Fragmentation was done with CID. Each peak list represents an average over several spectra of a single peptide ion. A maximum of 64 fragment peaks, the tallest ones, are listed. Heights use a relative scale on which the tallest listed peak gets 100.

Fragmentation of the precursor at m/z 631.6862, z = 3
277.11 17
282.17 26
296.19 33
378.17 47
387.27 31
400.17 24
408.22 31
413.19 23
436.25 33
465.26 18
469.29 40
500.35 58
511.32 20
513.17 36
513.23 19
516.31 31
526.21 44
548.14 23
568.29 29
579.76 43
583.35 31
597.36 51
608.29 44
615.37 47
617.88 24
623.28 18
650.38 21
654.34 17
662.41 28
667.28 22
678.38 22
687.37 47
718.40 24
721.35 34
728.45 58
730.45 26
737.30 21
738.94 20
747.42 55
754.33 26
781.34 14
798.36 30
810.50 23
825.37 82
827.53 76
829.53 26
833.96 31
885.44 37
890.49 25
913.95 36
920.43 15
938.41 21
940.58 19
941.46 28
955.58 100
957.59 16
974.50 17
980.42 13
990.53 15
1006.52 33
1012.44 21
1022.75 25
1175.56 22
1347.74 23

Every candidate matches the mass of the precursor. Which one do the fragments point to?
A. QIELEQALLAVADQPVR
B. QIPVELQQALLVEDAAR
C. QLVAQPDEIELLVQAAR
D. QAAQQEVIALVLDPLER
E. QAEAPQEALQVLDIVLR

Option E, QAEAPQEALQVLDIVLR. Matching the b and y ions to the spectrum gives 0 for A, 0 for B, 0 for C, 0 for D and 10 for E.

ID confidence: very strong, 99%
Assigned peaks:
y3+	387.27
b4+	400.17
y8-H2O++	469.29
y4+	500.35
y5-H2O+	597.36
y5+	615.37
y6+	728.45
b7-NH3+	737.30
y13++	747.42
b7+	754.33
y7-NH3+	810.50
b8+	825.37
y7+	827.53
b9-H2O+	920.43
y8+	955.58